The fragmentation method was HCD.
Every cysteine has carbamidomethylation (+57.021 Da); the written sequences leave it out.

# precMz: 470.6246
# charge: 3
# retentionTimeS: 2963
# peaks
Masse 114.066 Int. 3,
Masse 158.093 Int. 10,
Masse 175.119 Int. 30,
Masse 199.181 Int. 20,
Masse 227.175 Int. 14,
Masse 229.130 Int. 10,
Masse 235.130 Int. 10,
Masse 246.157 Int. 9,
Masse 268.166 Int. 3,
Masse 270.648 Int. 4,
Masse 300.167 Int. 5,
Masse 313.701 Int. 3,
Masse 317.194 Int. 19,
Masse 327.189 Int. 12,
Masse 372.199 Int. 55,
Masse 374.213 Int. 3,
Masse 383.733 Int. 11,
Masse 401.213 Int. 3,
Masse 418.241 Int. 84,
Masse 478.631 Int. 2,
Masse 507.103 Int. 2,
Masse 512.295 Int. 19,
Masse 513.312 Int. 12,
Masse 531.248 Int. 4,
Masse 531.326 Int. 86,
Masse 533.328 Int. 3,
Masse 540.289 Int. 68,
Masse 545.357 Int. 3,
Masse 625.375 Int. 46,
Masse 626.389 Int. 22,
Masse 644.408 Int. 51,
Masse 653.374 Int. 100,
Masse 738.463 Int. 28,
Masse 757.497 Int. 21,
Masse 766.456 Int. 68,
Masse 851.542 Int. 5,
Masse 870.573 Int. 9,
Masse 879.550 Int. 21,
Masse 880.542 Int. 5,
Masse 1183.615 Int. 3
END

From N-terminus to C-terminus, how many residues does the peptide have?
The peptide is 13 residues long.

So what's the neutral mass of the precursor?
A neutral mass of 1408.852 Da follows from (m/z − 1.00728) × 3.

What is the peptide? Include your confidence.
RSQPAILLLTAAR (prob. 99%)

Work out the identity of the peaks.
158.093	y1-17
175.119	y1
199.181	IL-28 internal
227.175	IL internal
229.130	y2-17
235.130	b4^2+
246.157	y2
270.648	b5^2+
300.167	y3-17
313.701	y6-18^2+
317.194	y3
327.189	b6^2+
372.199	b3
383.733	b7^2+
401.213	y4-17
418.241	y4
512.295	a5
513.312	y5-18
531.326	y5
540.289	b5
625.375	a6
644.408	y6
653.374	b6
738.463	a7
757.497	y7
766.456	b7
851.542	a8
870.573	y8
879.550	b8